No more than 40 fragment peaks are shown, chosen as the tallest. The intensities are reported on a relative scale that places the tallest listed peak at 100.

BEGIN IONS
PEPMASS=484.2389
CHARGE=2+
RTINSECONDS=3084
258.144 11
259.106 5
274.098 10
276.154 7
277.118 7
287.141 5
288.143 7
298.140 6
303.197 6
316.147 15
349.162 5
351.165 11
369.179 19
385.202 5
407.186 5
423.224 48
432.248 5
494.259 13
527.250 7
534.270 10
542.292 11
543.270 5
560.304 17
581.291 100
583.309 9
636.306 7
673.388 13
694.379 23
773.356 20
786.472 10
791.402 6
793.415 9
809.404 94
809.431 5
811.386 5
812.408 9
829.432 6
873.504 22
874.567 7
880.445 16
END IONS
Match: SADLSAFEK
Chance of being right: 99%
Alternative assignments: n/a
Modifications: none; Calculated mass: 966.4658 Da; Mass error: -2.7 ppm; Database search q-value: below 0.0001; Order not shown by the fragments: E8-K9
Ions assigned: y2-H2O 258.144; internal FE-H2O 259.106; y2 276.154; internal FE 277.118; b4-H2O 369.179; y3 423.224; y4 494.259; b6-H2O 527.250; y5 581.291; y6 694.379; y7-H2O 791.402; y7 809.404; y8 880.445

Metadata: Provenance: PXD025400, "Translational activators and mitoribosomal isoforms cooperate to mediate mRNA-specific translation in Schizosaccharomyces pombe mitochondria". The sample originates from Schizosaccharomyces pombe 927. Conditions of this sample: material: mitochondria; extract: anti-cMyc immunoprecipitate. Protease: trypsin. Instrument = timsTOF Pro.